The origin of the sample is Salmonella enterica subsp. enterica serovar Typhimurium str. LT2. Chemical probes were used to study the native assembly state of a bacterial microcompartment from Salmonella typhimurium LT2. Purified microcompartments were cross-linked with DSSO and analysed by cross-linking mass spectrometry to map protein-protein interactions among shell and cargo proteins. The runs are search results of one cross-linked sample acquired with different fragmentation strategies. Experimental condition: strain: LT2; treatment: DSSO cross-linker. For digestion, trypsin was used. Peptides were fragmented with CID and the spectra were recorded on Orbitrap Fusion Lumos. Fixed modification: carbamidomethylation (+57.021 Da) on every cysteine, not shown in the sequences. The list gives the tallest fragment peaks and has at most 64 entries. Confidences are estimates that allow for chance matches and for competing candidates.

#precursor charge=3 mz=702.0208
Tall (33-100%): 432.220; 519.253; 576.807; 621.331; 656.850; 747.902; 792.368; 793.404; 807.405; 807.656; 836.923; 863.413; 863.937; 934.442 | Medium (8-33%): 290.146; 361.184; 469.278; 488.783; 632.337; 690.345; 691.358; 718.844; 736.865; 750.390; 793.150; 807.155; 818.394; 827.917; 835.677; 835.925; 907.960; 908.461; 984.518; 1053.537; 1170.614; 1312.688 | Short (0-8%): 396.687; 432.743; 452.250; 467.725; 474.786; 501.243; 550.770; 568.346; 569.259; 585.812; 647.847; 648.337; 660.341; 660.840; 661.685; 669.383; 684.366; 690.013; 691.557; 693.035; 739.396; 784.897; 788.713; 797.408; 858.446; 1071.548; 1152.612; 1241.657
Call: QAVGIVETWSVAACISAADR
Confidence in the match: firm, 99%
PTMs: only the fixed ones; Monoisotopic mass: 2103.0419 Da; Mass error: -0.6 ppm; Intensity explained: 36%; Backbone bonds with an ion: 12 of 19; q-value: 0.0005; Observed mass: 2103.041 Da; Order taken from the database: Q1-I5, E7-W9, D19-R20
Fragment assignments: y2 = 290.146, y3 = 361.184, y7++ = 396.687, y4 = 432.220, b5-NH3 = 452.250, y9++ = 467.725, b5 = 469.278, y5-H2O = 501.243, y5 = 519.253, b6 = 568.346, y6 = 632.337, y7 = 792.368, y15++ = 818.394, y8 = 863.413, y9 = 934.442, b9 = 984.518, b10-H2O = 1053.537, b10 = 1071.548, b11-H2O = 1152.612, b11 = 1170.614, b12 = 1241.657, b13 = 1312.688